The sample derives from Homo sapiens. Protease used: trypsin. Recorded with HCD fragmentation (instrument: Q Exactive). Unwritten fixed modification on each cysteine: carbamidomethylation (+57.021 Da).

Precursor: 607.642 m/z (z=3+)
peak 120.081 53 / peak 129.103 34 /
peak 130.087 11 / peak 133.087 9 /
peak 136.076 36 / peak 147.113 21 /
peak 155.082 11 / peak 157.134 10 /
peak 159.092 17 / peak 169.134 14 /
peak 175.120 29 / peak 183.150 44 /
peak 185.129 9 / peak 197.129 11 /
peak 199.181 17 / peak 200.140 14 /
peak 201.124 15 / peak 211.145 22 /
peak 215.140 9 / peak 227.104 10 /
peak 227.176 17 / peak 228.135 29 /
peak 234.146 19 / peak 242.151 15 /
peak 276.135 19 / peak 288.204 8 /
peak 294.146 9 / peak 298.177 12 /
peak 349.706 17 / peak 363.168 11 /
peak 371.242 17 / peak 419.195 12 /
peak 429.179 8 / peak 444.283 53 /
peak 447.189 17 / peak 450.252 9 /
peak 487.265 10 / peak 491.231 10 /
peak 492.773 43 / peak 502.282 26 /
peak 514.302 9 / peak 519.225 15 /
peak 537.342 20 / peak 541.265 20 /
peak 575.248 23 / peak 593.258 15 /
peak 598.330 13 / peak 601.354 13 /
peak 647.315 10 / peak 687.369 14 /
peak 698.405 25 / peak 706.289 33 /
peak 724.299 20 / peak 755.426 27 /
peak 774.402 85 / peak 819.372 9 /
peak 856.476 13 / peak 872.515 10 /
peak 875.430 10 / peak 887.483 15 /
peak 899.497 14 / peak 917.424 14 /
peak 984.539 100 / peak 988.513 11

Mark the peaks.
- 147.113: y1+
- 234.146: y2+
- 444.283: y4+
- 687.369: y6+
- 774.402: y7+
- 887.483: y8+
- 984.539: y9+
- 492.773: y9++
- 593.258: b5+
- 724.299: b6+
- 129.103: y1-H2O+
- 130.087: y1-NH3+
- 447.189: b4-H2O+
- 575.248: b5-H2O+
- 706.289: b6-H2O+
- 819.372: b7-H2O+
- 183.150: LP-CO internal
- 201.124: IS internal
- 211.145: LP internal
- 227.104: EP internal
- 276.135: FQ internal
- 298.177: PIS internal
- 363.168: SFQ internal
- 541.265: PISNE internal
- 120.081: immonium F

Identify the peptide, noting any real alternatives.
ETSFQMLPISNEPISK
Confidence: confident, 99%
Runners-up: none in contention

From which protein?
Leucine-rich repeat transmembrane protein FLRT3 (FLRT3, Q9NZU0), residues 591 to 606.

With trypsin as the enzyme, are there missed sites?
No missed cleavages.